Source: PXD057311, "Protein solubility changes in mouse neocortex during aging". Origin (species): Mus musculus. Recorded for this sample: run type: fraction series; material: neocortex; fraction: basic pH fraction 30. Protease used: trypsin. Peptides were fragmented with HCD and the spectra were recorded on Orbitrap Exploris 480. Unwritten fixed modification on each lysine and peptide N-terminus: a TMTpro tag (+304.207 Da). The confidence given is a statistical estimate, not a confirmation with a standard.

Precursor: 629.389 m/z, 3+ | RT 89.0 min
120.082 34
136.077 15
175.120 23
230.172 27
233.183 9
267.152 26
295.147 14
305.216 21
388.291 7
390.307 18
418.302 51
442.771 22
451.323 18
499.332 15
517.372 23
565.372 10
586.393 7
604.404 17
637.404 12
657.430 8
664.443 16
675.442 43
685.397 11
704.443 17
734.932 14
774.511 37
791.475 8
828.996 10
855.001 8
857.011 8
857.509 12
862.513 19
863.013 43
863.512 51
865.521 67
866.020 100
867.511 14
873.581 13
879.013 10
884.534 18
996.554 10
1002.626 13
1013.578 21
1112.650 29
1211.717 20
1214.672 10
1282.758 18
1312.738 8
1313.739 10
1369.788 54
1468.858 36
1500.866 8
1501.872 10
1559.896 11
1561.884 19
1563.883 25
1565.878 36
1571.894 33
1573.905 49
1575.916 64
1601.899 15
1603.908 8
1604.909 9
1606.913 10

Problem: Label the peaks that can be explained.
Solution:
  175.120 y1
  664.443 y3
  884.534 y5
  442.771 y5^2
  1013.578 y6
  1112.650 y7
  1211.717 y8
  1282.758 y9
  1369.788 y10
  685.397 y10^2
  1468.858 y11
  734.932 y11^2
  418.302 b1
  517.372 b2
  604.404 b3
  675.442 b4
  774.511 b5
  873.581 b6
  1002.626 b7
  704.443 y4-NH3
  867.511 y5-NH3
  996.554 y6-NH3
  586.393 b3-H2O
  657.430 b4-H2O
  390.307 a1
  136.077 immonium Y
  305.216 intact tag

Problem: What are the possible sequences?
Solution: {"LVSAVVEYGGKR": "confident, 99%"}

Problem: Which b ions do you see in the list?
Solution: b1, b2, b3, b4, b5, b6 and b7.

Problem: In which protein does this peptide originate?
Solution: Vacuolar protein sorting-associated protein 45 (Vps45, P97390), residues 422 to 433.

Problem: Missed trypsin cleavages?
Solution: Cleavage was missed after K11, for a total of 1.

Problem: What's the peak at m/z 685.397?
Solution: That's y10^2 at m/z 685.397, in other words the last 10 residues (SAVVEYGGKR), charge 2+.